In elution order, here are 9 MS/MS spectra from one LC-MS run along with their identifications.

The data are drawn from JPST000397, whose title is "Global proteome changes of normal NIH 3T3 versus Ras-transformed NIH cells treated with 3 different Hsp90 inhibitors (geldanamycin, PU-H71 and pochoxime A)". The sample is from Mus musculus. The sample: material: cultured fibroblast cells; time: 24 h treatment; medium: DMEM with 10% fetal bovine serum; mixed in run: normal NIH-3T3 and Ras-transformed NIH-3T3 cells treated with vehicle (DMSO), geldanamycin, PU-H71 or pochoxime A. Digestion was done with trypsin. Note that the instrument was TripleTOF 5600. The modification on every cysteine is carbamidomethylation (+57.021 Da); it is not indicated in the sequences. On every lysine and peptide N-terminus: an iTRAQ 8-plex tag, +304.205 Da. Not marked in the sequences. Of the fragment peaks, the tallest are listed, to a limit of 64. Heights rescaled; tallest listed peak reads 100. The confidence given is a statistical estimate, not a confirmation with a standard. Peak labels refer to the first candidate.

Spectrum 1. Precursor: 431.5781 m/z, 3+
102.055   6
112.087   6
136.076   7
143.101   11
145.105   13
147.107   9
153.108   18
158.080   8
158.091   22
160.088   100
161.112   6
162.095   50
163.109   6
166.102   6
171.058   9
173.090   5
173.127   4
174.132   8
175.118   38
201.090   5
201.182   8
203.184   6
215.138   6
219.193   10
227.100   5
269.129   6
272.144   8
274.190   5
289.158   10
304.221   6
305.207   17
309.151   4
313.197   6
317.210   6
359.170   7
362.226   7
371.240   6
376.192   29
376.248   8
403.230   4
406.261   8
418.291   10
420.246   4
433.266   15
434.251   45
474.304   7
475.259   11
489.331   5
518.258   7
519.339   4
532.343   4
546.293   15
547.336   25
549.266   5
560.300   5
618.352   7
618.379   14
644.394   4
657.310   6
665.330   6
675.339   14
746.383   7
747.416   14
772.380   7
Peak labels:
ion	m/z
y1	175.118
y3	289.158
y4	376.192
y5	475.259
y6	546.293
y7	675.339
y8	746.383
b1	434.251
b2	547.336
b3	618.379
b4	747.416
y1-NH3	158.091
y4-NH3	359.170
a1	406.261
a2	519.339
Imm-E	102.055
Imm-R-NH3	112.087
Sequence: ELAEAVSGGR
Confidence: 90%
Error: +6.6 ppm
Cleavages seen: 8 of 9
From protein: SUMO-activating enzyme subunit 2 (Uba2, Q9Z1F9)
Location: 10-19

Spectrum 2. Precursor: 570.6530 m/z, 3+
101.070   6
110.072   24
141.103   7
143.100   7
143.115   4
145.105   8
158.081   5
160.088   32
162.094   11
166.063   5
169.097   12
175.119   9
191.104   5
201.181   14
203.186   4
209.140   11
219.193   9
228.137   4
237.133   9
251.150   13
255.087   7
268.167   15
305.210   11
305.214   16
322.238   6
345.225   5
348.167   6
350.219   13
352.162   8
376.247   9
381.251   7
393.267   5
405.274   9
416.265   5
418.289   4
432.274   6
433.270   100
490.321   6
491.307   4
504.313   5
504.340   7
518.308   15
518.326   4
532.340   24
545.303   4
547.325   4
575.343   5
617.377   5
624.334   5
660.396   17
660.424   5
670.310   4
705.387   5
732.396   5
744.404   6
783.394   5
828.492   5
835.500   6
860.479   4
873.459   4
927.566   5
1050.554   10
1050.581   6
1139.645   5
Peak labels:
ion	m/z
y2	191.104
y6	670.310
y7	783.394
y10	1050.554
b1	433.270
b2	532.340
b3	660.396
b5	828.492
b6	927.566
a1	405.274
a2	504.340
PAV internal	268.167
VLH internal	350.219
HVD internal	352.162
PAVL internal	381.251
PAVLH internal	518.308
PAVLHV internal	617.377
Imm-Q	101.070
Imm-H	110.072
whole tag	305.210
Sequence: QVQPAVLHVDQTA
Confidence: 99%
Error: -2.5 ppm
Cleavages seen: 7 of 12
From protein: Caveolae-associated protein 2 (Cavin2, Q63918)
Location: 406-418

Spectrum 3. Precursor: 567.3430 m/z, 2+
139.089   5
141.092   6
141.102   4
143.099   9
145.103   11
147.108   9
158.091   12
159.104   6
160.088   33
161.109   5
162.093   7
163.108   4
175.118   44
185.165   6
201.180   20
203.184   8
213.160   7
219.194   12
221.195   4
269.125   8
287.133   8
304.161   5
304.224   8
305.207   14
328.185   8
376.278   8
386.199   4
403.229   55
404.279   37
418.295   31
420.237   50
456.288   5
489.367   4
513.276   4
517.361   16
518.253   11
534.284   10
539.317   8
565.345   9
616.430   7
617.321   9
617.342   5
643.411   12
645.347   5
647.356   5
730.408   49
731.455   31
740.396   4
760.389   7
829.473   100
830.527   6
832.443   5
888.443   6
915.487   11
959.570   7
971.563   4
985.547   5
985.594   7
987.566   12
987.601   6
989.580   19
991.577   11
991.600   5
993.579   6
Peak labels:
ion	m/z
y1	175.118
y2	304.161
y3	403.229
y4	518.253
y5	617.321
y6	730.408
b1	404.279
b2	517.361
b3	616.430
b4	731.455
b5	830.527
b6	959.570
y1-NH3	158.091
y2-NH3	287.133
y3-NH3	386.199
a1	376.278
a2	489.367
LVD internal	328.185
Sequence: VLVDVER
Confidence: 99%
Error: -3.9 ppm
Cleavages seen: 6 of 6
From protein: U1 small nuclear ribonucleoprotein 70 kDa (Snrnp70, Q62376)
Location: 174-180

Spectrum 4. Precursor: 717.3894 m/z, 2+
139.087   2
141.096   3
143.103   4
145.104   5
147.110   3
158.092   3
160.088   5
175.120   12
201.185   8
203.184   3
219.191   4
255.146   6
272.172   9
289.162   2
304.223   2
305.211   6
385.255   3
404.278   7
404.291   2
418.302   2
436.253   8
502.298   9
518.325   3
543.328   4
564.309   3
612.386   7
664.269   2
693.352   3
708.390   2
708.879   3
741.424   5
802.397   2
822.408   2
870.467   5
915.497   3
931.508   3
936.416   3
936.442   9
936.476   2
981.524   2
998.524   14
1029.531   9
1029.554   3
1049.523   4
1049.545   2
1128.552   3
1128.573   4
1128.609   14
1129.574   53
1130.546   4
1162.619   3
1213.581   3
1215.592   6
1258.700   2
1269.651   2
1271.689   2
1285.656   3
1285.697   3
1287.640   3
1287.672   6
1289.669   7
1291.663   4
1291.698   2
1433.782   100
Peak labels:
ion	m/z
y1	175.120
y2	272.172
y3	385.255
y5	612.386
y6	741.424
y7	870.467
y8	998.524
b1	436.253
b2	564.309
b3	693.352
b4	822.408
b5	936.442
b6	1049.523
b7	1162.619
y1-NH3	158.092
y2-NH3	255.146
p-H2O^2+	708.390
p-NH3^2+	708.879
whole tag	305.211
Sequence: MQEENIIPR
Confidence: 99%
Error: -0.6 ppm
Cleavages seen: 8 of 8
From protein: Leucine-rich PPR motif-containing protein, mitochondrial (Lrpprc, Q6PB66)
Location: 980-988

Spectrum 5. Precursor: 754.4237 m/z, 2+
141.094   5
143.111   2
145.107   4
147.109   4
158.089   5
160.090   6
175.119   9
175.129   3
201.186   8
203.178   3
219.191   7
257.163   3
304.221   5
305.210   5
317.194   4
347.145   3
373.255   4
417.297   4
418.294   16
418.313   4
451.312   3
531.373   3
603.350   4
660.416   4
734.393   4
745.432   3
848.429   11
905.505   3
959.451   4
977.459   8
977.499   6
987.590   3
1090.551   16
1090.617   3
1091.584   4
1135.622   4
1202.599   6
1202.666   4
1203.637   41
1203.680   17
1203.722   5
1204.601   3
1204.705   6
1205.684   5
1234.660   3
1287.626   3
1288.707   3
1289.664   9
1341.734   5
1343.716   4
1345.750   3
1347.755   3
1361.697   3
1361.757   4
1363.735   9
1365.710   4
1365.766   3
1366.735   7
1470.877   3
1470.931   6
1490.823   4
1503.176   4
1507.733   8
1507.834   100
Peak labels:
ion	m/z
y1	175.119
y3	373.255
y5	603.350
y6	734.393
y7	848.429
y8	977.459
y9	1090.551
b1	418.294
b2	531.373
b3	660.416
b5	905.505
b8	1234.660
y2-NH3	257.163
y8-H2O	959.451
p-H2O^2+	745.432
p	1507.834
whole tag	305.210
Sequence: LLENMTEVVR
Confidence: 99%
Error: -3.6 ppm
Cleavages seen: 8 of 9
From protein: Pyridoxal-dependent decarboxylase domain-containing protein 1 (Pdxdc1, Q99K01)
Location: 605-614

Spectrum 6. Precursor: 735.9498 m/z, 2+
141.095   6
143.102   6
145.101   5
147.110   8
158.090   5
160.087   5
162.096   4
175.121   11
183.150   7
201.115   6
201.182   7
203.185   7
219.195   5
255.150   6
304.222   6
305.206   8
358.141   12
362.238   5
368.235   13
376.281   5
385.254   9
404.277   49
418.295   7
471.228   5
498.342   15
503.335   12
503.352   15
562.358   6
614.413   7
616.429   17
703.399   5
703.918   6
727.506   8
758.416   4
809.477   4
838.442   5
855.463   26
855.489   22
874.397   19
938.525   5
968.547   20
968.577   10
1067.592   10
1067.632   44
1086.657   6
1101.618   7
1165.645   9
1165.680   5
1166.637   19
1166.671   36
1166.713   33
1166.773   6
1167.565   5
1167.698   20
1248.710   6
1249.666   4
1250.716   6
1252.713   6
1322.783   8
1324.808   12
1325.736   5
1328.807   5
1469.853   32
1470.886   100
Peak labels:
ion	m/z
y1	175.121
y3	385.254
y4	498.342
y6	758.416
y7	855.463
y8	968.547
y9	1067.632
b1	404.277
b2	503.352
b3	616.429
b7	1086.657
y1-NH3	158.090
y3-NH3	368.235
y7-NH3	838.442
b8-H2O	1165.680
a1	376.281
PME internal	358.141
LPME internal	471.228
Sequence: VVLPMELPIR
Confidence: 99%
Error: -6.5 ppm
Cleavages seen: 7 of 9

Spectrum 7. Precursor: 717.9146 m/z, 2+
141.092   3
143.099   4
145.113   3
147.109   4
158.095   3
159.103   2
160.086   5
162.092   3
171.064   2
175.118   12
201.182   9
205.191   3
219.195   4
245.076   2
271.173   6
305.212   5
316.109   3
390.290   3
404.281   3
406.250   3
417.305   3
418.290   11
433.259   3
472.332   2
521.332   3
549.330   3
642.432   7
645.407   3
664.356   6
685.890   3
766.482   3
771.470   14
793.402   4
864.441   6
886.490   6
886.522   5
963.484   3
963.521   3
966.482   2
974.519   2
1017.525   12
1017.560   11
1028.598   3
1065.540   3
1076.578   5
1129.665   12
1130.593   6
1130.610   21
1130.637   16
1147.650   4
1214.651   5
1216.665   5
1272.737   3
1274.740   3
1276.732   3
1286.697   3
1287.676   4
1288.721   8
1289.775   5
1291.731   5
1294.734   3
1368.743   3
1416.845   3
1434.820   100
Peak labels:
ion	m/z
y1	175.118
y4	472.332
y6	642.432
y7	771.470
y8	886.490
y9	1017.525
b1	418.290
b2	549.330
b3	664.356
b4	793.402
b5	864.441
b6	963.521
b7	1076.578
b8	1147.650
y1-NH3	158.095
y2-NH3	271.173
a2	521.332
p	1434.820
whole tag	305.212
Sequence: LMDEAVLALR
Confidence: 99%
Error: -5.0 ppm
Cleavages seen: 9 of 9
From protein: Stalled ribosome sensor GCN1 (Gcn1, E9PVA8)
Location: 314-323

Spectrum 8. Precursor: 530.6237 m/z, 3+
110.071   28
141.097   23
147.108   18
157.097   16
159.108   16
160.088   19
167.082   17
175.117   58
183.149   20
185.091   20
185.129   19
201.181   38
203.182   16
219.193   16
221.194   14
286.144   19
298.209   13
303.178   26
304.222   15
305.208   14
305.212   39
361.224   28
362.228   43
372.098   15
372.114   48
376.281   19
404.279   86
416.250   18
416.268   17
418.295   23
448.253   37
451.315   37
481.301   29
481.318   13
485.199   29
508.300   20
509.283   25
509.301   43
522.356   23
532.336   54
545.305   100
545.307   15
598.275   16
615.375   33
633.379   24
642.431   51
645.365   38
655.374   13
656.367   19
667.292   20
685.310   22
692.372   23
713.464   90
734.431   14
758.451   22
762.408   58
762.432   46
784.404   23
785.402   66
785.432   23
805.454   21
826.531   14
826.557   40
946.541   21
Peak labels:
ion	m/z
y1	175.117
y3	361.224
y4	448.253
y5	545.305
y6	692.372
y7	805.454
b1	362.228
b2	509.301
b3	656.367
b4	785.402
a2	481.301
whole tag	305.212
Sequence: GFFELFPSVSR
Confidence: 99%
Error: -4.0 ppm
Cleavages seen: 9 of 10

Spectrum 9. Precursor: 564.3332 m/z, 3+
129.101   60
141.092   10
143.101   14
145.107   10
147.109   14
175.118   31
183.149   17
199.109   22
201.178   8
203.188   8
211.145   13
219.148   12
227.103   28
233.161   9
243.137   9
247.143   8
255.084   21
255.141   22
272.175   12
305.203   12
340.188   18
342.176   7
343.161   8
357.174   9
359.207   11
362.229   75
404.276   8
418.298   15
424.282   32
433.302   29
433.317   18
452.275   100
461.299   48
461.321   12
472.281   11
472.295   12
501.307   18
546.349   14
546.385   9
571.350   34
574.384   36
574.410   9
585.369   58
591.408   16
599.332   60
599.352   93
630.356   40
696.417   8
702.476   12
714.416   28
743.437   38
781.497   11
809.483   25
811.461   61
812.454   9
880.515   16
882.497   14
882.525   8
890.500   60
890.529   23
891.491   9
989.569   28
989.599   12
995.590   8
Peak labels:
ion	m/z
y1	175.118
y2	272.175
y3	359.207
y4	472.281
y5	585.369
y6	714.416
y7	811.461
y8	882.497
y9	995.590
b1	452.275
b2	599.352
b4	809.483
b5	880.515
y2-NH3	255.141
y3-NH3	342.176
y6-H2O	696.417
a1	424.282
a2	571.350
PEL internal	340.188
Sequence: FFPLAPELLSPR
Confidence: 99%
Error: +1.0 ppm
Cleavages seen: 11 of 11